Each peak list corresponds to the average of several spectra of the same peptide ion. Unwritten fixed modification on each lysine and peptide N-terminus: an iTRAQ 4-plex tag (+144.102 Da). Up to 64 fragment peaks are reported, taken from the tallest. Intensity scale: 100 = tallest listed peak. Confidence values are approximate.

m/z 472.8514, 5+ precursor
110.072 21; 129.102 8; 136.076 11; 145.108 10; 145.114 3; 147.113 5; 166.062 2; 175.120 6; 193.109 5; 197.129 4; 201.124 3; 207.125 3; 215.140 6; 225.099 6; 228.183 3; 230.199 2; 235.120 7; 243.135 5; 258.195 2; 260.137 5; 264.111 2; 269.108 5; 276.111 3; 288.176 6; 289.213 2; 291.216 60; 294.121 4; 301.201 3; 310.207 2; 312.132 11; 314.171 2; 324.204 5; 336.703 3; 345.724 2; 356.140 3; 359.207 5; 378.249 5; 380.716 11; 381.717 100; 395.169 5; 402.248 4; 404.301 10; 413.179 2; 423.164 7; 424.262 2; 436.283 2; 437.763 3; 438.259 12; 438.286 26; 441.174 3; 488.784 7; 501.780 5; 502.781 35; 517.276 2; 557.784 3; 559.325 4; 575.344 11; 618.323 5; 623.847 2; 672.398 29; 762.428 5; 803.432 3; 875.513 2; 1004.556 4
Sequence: TKEDIEIESSHMPHFK [almost certain, 99%]
Molecular formula: C96[13C]9H166N25[15N]3O31S
Theoretical neutral mass: 2359.2208 Da
Explained intensity: 74%
Bonds covered: 12 of 15
Residues the ladder does not order: T1-E3
Fragment matches: 110.072 imm. H; 145.108 whole tag; 207.125 int PH-CO; 215.140 int IE-CO; 225.099 int SH; 235.120 int PH; 243.135 int IE; 269.108 int HM; 288.176 y3 2+; 291.216 y1; 294.121 int SSH-H2O; 312.132 int SSH; 314.171 y6 3+; 324.204 b3 2+; 336.703 y4 2+; 356.140 int SHM; 381.717 b4 2+; 402.248 int KE; 438.259 b5 2+; 438.286 y2; 441.174 int ESSH; 502.781 b6 2+; 517.276 int KED; 557.784 y8 2+; 559.325 b7 2+; 575.344 y3; 623.847 b8 2+; 672.398 y4; 762.428 b4; 803.432 y5; 875.513 b5; 1004.556 b6

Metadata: The sample was taken from Plasmodium falciparum. Fragment ions were generated by HCD.